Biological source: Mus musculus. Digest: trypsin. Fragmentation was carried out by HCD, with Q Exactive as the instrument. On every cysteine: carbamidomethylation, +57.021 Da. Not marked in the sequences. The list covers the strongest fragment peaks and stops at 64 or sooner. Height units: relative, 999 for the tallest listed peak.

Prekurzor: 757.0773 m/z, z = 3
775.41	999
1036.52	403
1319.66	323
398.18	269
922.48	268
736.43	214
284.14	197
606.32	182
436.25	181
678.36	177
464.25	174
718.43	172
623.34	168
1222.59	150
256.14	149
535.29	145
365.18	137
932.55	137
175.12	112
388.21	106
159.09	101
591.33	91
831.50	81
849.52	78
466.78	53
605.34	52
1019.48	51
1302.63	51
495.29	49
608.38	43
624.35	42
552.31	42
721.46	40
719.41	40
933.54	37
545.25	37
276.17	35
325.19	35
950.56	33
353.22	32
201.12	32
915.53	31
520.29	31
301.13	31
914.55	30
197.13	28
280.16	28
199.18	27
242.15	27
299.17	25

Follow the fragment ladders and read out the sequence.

The precursor sits at m/z 757.0773 with charge 3+, so the neutral mass is 2268.210 Da.

y series, read from the C-terminus, beginning at water plus a proton (19.018):
y1 175.12: +156.10 = R
y2 276.17: +101.05 = T
y4 520.29: +244.12 = a gap, perhaps F + P, or L/I + M
y5 591.33: +71.04 = A
y6 678.36: +87.03 = S
y7 775.41: +97.05 = P
y8 922.48: +147.07 = F
y9 1036.52: +114.04 = N
y10 1222.59: +186.07 = W
y11 1319.66: +97.07 = P
Going from the last y ion to the whole peptide (MH+): 949.56 = a gap, left open

Series: b; read from: N-terminus; start: a proton (1.007):
b ion 325.19: +324.18 = a gap, left open
b ion 552.31: +227.12 = a gap, perhaps A + R, or L/I + N, or Q + V
b ion 623.34: +71.03 = A
b ion 736.43: +113.09 = L/I
b ion 849.52: +113.09 = L/I
b ion 950.56: +101.04 = T

Reading, N- to C-terminus: [324.18][227.12]ALLTPWNFPSA[244.12]TR (unresolved stretches are given as masses). L stands for leucine or isoleucine, which have the same mass.

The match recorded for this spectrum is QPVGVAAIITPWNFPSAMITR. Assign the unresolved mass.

The gap of 324.18 is QPV, calculated 324.180.
The gap of 227.12 is GVA, calculated 227.127.
The gap of 244.12 is MI, calculated 244.125.
The peptide's calculated mass is 2268.209 Da.

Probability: 99%
Fragment annotation: 159.09 (imm. W); 175.12 (y_1); 197.13 (internal PV); 242.15 (internal VAA); 256.14 (internal PW-CO); 276.17 (y_2); 284.14 (internal PW); 299.17 (internal GVAA); 301.13 (internal WN); 325.19 (b_3); 353.22 (internal PVGV); 365.18 (b_4-NH3); 388.21 (y_7(2+)); 398.18 (internal PWN); 464.25 (b_5-NH3); 495.29 (internal PVGVAA); 520.29 (y_4); 535.29 (b_6-NH3); 545.25 (internal PWNF); 552.31 (b_6); 591.33 (y_5); 605.34 (b_7-H2O); 606.32 (b_7-NH3); 623.34 (b_7); 678.36 (y_6); 718.43 (b_8-H2O); 719.41 (b_8-NH3); 736.43 (b_8); 775.41 (y_7); 831.50 (b_9-H2O); 849.52 (b_9); 922.48 (y_8); 932.55 (b_10-H2O); 933.54 (b_10-NH3); 950.56 (b_10); 1019.48 (y_9-NH3); 1036.52 (y_9); 1222.59 (y_10); 1302.63 (y_11-NH3); 1319.66 (y_11)